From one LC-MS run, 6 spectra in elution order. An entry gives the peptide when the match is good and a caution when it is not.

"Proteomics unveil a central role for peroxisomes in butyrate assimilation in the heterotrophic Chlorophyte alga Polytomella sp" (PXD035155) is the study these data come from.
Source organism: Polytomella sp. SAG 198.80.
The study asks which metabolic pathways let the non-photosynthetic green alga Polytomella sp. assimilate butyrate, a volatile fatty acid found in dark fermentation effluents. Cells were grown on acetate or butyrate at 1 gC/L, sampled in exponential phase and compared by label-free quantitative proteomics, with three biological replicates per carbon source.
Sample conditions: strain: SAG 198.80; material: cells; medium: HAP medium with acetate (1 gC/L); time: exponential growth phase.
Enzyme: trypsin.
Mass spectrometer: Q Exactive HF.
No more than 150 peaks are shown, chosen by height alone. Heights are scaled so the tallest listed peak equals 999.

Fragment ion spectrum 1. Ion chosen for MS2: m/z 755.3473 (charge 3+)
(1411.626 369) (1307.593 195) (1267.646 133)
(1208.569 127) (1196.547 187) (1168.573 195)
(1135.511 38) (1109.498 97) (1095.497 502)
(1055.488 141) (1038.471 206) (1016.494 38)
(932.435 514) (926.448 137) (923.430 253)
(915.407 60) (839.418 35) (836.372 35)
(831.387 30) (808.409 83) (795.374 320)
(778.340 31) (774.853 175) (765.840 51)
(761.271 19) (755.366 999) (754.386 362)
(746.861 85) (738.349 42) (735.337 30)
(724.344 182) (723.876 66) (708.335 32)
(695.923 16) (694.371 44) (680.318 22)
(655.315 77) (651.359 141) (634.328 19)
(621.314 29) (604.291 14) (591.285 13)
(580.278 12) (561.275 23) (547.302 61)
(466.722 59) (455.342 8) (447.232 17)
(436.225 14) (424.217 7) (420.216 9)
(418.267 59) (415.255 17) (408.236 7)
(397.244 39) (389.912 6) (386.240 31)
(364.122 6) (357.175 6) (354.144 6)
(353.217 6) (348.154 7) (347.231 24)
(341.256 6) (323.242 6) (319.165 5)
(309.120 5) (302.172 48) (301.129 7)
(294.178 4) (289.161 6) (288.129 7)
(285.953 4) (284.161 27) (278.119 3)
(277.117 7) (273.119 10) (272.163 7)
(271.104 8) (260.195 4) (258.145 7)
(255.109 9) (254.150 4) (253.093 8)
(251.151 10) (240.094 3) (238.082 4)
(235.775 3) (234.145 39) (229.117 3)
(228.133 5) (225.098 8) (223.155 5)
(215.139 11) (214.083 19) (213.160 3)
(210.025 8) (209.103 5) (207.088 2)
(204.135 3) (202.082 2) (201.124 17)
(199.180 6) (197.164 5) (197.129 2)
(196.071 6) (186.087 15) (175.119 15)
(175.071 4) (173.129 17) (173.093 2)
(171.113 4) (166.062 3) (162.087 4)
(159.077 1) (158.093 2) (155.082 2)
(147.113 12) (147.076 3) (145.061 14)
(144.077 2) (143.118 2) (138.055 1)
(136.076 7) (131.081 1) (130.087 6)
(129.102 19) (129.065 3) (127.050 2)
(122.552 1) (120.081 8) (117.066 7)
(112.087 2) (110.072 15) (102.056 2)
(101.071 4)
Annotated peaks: y1 +K = 147.113 | y2 +S = 234.145 | y3 +L = 347.231 | y4 +A = 418.267 | y5 +E = 547.302 | y6 +F = 694.371 | y7 +N = 808.409 | y8 +D = 923.430 | y9 +D = 1038.471 | y10 +A = 1109.498 | y11 +S = 1196.547 | y13 +SQ = 1411.626 | y14++ +H = 774.853 | y15++ +I = 831.387 | b2 +GS = 145.061 | y1-H2O = 129.102 | y1-NH3 = 130.087 | y4-NH3++ = 201.124 | y12-NH3 = 1307.593 | y14-H2O++ = 765.840 | y17-NH3++ = 915.407 | b2-H2O = 127.050 | b3-H2O = 214.083 | b4-H2O = 271.104 | a2 = 117.066 | int SGQ-H2O = 255.109 | int SGQ = 273.119 | int FEA = 348.154 | imm Q = 101.071 | imm E = 102.056 | imm H = 110.072 | imm F = 120.081
Proposed sequence: GSSGQANIHSQSADDNFEALSK at M+1
ID confidence: very likely
Alternatives: GSSGQAN[Deamidated]IHSQSADDNFEALSK, long shot
A deamidated peptide is hard to tell from a heavier isotope of the unmodified one.
Formula: C92H143N29O38; Calculated monoisotopic mass: 2262.0149 Da; Matched intensity: 29%

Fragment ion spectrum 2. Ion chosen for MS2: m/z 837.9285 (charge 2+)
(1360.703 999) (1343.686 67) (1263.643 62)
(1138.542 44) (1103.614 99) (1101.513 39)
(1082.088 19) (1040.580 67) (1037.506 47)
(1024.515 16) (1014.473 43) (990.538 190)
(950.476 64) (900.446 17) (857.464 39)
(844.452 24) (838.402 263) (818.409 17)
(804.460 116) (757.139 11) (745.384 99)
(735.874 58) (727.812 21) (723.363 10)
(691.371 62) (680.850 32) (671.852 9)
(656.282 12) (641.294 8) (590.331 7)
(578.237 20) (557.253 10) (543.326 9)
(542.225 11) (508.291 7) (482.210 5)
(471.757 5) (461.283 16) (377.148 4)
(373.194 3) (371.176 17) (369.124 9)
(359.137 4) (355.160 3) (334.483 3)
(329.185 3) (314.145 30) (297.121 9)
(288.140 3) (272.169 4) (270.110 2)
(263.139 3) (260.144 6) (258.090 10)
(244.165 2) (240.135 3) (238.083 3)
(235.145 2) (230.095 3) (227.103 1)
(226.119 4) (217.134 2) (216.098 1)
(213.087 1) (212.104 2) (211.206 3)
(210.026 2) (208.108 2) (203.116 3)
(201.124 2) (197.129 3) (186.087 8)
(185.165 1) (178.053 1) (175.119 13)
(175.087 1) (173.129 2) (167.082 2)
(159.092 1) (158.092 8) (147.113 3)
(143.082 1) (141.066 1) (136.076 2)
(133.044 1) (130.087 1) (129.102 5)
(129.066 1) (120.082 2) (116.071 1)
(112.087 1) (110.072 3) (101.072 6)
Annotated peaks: y1 +R = 175.119 | y4 +TGK = 461.283 | y5 +E = 590.331 | y6 +T = 691.371 | y7 +L = 804.460 | y8 +W = 990.538 | y9 +L = 1103.614 | y10 +C[Carbamidomethyl] = 1263.643 | y11 +P = 1360.703 | y11++ = 680.850 | b2 +NA = 186.087 | b3 +Q = 314.145 | y11-NH3 = 1343.686 | y11-H2O++ = 671.852 | y12-H2O++ = 735.874 | b3-NH3 = 297.121 | a2 = 158.092 | int QP = 226.119 | int PC[Carbamidomethyl]-CO = 230.095 | int PC[Carbamidomethyl] = 258.090 | int PC[Carbamidomethyl]L = 371.176 | int PC[Carbamidomethyl]LW = 557.253 | imm Q = 101.072 | imm R-NH3 = 112.087 | imm C(cam) = 133.044 | imm W = 159.092
Proposed sequence: NAQPC[Carbamidomethyl]LWLTETGKR at M+1
ID confidence: near certain
Formula: C72H116N22O22S; Calculated monoisotopic mass: 1672.8355 Da; Matched intensity: 64%

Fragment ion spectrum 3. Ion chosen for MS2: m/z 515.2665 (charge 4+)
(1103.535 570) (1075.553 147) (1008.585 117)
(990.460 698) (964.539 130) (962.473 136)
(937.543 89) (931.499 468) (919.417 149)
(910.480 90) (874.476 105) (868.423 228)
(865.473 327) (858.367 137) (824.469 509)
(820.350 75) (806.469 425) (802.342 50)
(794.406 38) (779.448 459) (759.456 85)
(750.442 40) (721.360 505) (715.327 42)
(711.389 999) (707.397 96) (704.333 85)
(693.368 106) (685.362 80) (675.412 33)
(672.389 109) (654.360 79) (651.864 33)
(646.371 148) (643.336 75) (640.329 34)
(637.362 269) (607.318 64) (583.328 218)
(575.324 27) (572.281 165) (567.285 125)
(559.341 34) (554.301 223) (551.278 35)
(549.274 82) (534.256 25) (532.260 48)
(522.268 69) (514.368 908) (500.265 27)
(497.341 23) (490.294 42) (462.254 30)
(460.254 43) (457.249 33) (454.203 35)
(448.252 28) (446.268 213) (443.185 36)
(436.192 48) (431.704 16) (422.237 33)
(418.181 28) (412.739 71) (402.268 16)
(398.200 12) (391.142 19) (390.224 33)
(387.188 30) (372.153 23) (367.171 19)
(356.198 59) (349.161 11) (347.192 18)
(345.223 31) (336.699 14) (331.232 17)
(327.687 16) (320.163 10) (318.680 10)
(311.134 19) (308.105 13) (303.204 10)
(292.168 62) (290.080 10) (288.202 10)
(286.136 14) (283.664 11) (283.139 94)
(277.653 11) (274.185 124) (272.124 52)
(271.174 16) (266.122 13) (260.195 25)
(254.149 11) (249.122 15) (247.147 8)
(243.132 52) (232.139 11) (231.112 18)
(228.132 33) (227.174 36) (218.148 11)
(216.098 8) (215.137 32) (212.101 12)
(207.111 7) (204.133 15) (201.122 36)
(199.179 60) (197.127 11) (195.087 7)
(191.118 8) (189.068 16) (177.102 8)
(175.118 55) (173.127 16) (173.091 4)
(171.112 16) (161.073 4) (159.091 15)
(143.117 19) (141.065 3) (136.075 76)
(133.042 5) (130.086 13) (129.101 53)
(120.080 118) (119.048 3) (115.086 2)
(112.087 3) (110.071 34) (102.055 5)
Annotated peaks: y3 +VGR[Methyl] = 345.223 | y4 +T = 446.268 | y5 +H = 583.328 | y5++ = 292.168 | y6 +A = 654.360 | y6++ = 327.687 | y7 +G = 711.389 | y7++ = 356.198 | y8 +I = 824.469 | y8++ = 412.739 | y9 +L = 937.543 | y10 +A = 1008.585 | b2 +MG = 189.068 | y6-H2O++ = 318.680 | y7-H2O = 693.368 | y7-H2O++ = 347.192 | y8-H2O = 806.469 | a2 = 161.073 | int GAH = 266.122 | int GAHT = 367.171 | imm E = 102.055 | imm H = 110.071 | imm R-NH3 = 112.087 | imm F = 120.080
Proposed sequence: MGFNDRETVALIGAHTVGR[Methyl]
ID confidence: toss-up

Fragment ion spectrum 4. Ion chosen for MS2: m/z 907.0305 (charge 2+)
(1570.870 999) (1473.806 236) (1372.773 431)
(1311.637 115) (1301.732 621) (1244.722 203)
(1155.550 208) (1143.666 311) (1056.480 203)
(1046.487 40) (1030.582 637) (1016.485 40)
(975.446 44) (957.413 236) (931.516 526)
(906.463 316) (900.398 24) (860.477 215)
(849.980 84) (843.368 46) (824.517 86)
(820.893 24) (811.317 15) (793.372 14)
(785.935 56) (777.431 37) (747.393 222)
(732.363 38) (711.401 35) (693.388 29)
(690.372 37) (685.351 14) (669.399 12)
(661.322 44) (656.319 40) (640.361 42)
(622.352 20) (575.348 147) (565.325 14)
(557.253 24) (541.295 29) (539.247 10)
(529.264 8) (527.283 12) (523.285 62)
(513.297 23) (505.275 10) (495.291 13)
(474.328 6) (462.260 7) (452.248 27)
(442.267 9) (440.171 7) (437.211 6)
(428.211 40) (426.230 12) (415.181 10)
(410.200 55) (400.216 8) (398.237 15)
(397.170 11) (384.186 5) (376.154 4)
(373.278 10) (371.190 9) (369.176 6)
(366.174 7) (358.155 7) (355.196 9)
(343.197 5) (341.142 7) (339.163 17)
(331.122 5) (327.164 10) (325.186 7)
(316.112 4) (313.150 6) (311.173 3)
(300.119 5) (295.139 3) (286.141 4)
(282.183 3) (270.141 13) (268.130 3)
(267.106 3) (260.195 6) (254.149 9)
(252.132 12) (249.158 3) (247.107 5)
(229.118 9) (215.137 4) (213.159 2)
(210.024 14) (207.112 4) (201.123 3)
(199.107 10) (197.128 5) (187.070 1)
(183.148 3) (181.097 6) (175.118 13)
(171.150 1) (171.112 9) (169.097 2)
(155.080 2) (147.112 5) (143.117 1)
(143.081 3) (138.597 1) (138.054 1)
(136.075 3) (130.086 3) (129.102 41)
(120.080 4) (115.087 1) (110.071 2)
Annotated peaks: y1 +R = 175.118 | y4 +STV = 462.260 | y5 +I = 575.348 | y6 +D = 690.372 | y7 +G = 747.393 | y8 +I = 860.477 | y9 +A = 931.516 | y10 +V = 1030.582 | y11 +I = 1143.666 | y12 +T = 1244.722 | y13 +G = 1301.732 | y14 +A = 1372.773 | y15 +T = 1473.806 | y16 +P = 1570.870 | y16++ = 785.935 | y17++ +K = 849.980 | y16-NH3++ = 777.431 | int VA-CO = 143.117 | int VA = 171.112 | int PT-H2O = 181.097 | int TI-H2O = 197.128 | int PT = 199.107 | int IS = 201.123 | int IV = 213.159 | int TI = 215.137 | int DI = 229.118 | int PTA-H2O = 252.132 | int PTA = 270.141 | int PTAG = 327.164 | int AGTI = 343.197 | int KPTA = 398.237 | int PTAGT = 428.211 | int PTAGTI = 541.295
Proposed sequence: IKPTAGTIVAIGDISTVR at M+1
ID confidence: near certain
Formula: C80H142N22O25; Calculated monoisotopic mass: 1811.0516 Da; Matched intensity: 69%

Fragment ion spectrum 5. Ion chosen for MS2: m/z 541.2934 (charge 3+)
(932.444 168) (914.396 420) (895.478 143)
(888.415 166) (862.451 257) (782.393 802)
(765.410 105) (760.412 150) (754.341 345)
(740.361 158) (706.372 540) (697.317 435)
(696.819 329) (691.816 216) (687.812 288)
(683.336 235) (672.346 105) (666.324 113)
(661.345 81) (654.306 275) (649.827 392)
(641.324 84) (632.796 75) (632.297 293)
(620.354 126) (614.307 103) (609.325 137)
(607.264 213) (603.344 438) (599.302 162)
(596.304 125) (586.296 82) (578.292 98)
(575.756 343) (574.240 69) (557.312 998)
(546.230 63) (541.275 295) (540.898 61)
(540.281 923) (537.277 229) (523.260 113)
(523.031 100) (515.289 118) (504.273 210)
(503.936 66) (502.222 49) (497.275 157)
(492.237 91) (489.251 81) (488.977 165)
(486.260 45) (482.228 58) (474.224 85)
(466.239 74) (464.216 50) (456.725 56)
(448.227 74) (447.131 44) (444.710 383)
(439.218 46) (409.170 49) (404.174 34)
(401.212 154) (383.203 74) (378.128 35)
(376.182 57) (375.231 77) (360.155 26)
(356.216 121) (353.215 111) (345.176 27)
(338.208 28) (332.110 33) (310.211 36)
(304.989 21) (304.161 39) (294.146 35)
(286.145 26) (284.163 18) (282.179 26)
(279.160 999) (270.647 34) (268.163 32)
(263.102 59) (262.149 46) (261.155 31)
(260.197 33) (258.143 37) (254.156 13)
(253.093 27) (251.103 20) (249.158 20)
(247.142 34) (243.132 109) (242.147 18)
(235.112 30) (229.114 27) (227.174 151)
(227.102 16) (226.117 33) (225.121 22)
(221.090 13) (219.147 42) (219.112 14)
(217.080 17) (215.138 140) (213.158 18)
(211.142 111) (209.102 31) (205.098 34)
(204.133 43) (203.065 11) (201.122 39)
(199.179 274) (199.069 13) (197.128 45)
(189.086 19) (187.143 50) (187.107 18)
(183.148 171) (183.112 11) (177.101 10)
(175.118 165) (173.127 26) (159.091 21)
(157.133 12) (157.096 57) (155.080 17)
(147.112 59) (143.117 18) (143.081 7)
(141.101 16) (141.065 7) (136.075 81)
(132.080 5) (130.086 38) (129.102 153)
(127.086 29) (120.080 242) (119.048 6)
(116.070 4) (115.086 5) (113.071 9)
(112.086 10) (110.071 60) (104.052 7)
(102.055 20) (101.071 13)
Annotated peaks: nothing assigned
Proposed sequence: none found

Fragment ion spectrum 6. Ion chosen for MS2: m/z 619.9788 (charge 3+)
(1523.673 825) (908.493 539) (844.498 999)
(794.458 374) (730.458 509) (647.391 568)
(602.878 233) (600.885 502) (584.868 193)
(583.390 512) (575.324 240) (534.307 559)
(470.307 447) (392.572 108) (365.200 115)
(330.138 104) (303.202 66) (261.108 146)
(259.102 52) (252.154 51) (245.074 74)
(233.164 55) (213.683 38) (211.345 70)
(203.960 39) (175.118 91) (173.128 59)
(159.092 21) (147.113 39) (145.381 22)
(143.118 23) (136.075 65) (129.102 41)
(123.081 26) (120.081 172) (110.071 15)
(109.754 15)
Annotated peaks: y1 +R = 175.118 | y4 +LM[Oxidation]V = 534.307 | y5 +L = 647.391 | y6 +F = 794.458 | y7 +N = 908.493 | b3 +SGN = 259.102 | b4 +A = 330.138 | y4-CH4SO = 470.307 | y5-CH4SO = 583.390 | y6-CH4SO = 730.458 | y7-CH4SO = 844.498 | imm F = 120.081 | imm Y = 136.075
Proposed sequence: SGNAYDELVNFLLM[Oxidation]VR at M+1
ID confidence: very likely
Formula: C82H129N21O26S; Calculated monoisotopic mass: 1855.9138 Da; Matched intensity: 62%